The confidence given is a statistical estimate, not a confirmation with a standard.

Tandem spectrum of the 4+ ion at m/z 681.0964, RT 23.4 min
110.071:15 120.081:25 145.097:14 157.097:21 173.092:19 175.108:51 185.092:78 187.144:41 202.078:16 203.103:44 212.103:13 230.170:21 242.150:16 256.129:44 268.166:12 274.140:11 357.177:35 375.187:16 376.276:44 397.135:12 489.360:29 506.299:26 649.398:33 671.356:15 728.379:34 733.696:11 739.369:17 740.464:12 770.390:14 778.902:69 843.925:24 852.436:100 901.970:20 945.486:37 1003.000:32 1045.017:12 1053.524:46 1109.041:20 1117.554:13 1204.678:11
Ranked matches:
1) TTATIQTDSVFTNNTDRDNHLK(tmt) (prob. 99%)
Modified residues: a TMT 6/10/11-plex tag on K22
Precursor error: -0.1 ppm
Intensity explained: 83%
Bonds covered: 16 of 21
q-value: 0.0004
Order not shown by the fragments: N14-D16, R17-D18, N19-H20
Fragment annotation: {"H immonium": 110.071, "F immonium": 120.081, "internal TA-28": 145.097, "internal TA": 173.092, "a2": 175.108, "b2-18": 185.092, "b2": 203.103, "whole tag": 230.170, "internal IQ": 242.150, "b3-18": 256.129, "b3": 274.140, "b4-18": 357.177, "b4": 375.187, "y1": 376.276, "y2": 489.360, "y6^2": 506.299, "y9^2": 671.356, "y10^2": 728.379, "y4": 740.464, "y11-17^2": 770.390, "y11^2": 778.902, "y12-17^2": 843.925, "y12^2": 852.436, "y13^2": 901.970, "y14^2": 945.486, "y15^2": 1003.000, "y16-17^2": 1045.017, "y16^2": 1053.524, "y17-17^2": 1109.041, "y17^2": 1117.554}

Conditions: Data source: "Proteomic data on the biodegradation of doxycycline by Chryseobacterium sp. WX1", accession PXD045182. The sample was obtained from Chryseobacterium sp. P567. Conditions of this sample: strain: WX1; material: cells; time: 24 h; medium: doxycycline degradation medium. The protein sample was treated with trypsin for digestion. Instrument: Orbitrap Exploris 480; fragmentation: HCD.